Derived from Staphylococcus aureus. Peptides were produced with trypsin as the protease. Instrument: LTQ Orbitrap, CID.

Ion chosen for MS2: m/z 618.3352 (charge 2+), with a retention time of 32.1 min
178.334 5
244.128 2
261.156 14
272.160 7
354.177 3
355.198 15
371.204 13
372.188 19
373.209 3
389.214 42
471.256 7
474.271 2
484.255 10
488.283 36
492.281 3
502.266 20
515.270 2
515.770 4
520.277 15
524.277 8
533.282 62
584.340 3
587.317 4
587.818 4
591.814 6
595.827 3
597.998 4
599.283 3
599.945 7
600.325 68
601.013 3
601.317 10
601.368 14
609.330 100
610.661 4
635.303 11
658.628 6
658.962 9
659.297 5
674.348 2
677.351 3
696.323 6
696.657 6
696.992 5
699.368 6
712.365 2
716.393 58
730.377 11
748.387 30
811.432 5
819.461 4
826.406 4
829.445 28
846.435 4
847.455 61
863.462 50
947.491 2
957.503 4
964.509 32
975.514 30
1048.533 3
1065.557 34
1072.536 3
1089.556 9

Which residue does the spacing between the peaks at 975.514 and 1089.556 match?
Difference 114.042, in line with asparagine (N) (residue mass 114.043).

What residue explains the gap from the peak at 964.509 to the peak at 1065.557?
Subtraction gives 101.048, which matches the residue mass of threonine (T) (101.048).

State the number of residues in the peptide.
Number of residues: 11.

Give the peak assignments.
y_2-NH3 244.128, y_2 261.156, b_3 272.160, b_4-H2O 355.198, y_3-H2O 371.204, y_3-NH3 372.188, b_4 373.209, y_3 389.214, y_4-NH3 471.256, y_4 488.283, a_5 492.281, b_5-H2O 502.266, b_5 520.277, y_9-H2O^2+ 524.277, y_9^2+ 533.282, y_5-NH3 584.340, y_5 601.368, p-H2O^2+ 609.330, b_6 635.303, y_6-NH3 699.368, y_6 716.393, b_7-H2O 730.377, b_7 748.387, a_8 819.461, b_8-H2O 829.445, y_7-NH3 846.435, b_8 847.455, y_7 863.462, y_8-NH3 947.491, b_9-H2O 957.503, y_8 964.509, b_9 975.514, y_9-NH3 1048.533, y_9 1065.557, b_10-NH3 1072.536, b_10 1089.556

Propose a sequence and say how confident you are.
GITTFDLVQNK - high, 99%